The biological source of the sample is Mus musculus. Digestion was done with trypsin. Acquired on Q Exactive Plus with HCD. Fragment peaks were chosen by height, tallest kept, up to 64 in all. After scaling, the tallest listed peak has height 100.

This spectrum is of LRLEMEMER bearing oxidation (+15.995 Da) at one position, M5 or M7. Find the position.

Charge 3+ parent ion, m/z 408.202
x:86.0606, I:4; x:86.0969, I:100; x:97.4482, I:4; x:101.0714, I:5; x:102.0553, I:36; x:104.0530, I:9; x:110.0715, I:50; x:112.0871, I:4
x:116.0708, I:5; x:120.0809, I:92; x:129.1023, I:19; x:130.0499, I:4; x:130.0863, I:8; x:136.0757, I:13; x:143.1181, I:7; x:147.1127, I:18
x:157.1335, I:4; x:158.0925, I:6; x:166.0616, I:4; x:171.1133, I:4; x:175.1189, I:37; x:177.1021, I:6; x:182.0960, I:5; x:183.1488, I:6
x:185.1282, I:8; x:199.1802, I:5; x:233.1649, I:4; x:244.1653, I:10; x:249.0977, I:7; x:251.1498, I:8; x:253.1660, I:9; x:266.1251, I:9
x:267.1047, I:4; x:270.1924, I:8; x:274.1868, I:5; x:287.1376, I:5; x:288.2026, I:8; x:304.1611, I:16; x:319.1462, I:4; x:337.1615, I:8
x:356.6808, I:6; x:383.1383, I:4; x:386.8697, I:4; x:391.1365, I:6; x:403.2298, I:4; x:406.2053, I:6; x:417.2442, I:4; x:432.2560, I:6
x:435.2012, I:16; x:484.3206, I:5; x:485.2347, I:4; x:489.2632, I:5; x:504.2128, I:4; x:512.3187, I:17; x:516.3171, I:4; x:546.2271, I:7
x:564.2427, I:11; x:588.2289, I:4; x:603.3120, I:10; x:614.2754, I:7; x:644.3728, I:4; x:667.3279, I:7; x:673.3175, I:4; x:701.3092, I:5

Agreement with y3 at 435.2012 and y4 at 564.2427 is found for M5 but not for M7. site: M5 | peptide: LRLEM[Oxidation]EMER.

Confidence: secure, 99%
Annotated peaks: imm(L/I) 86.0969, y1 175.1189, imm(E) 102.0553, b4 512.3187, y2 304.1611, y3 435.2012, y4 564.2427, b2-NH3 253.1660, imm(M) 104.0530, b2 270.1924, y1-NH3 158.0925, a4 484.3206, y2-NH3 287.1376, imm(R-NH3) 112.0871, parent-CH4SO^3 386.8697